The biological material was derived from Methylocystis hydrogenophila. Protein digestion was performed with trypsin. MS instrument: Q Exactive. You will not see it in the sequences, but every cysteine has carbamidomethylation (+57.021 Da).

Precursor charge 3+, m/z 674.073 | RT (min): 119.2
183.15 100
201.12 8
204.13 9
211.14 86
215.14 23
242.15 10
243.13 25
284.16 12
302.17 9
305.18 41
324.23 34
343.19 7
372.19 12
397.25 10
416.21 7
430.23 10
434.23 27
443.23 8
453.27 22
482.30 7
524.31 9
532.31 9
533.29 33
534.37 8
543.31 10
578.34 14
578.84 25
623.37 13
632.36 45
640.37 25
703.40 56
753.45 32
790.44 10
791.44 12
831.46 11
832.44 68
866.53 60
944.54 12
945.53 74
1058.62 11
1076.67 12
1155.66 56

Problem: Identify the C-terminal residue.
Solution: That is lysine (K).

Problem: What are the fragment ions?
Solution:
204.13  y2
305.18  y3
532.31  y5
831.46  y8
944.54  y9
201.12  b2
302.17  b3
543.31  b5
640.37  b6
753.45  b7
866.53  b8
1076.67  b10
416.21  y4-NH3
343.19  y7-NH3 2+
284.16  b3-H2O
397.25  b4-H2O
324.23  int(PLL)
430.23  int(STLQ)
453.27  int(PILE)
524.31  int(PILEA)

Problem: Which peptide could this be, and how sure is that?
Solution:
* LSTLQPLLPILEAVVQTGK | 99%

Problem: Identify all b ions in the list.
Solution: b2, b3, b5, b6, b7, b8 and b10.

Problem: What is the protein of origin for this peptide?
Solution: Chaperonin GroEL (groL1, A0A9W6LQP1, Methylocystis echinoides), residues 227 to 245; it is shared, with other genes numbering 1.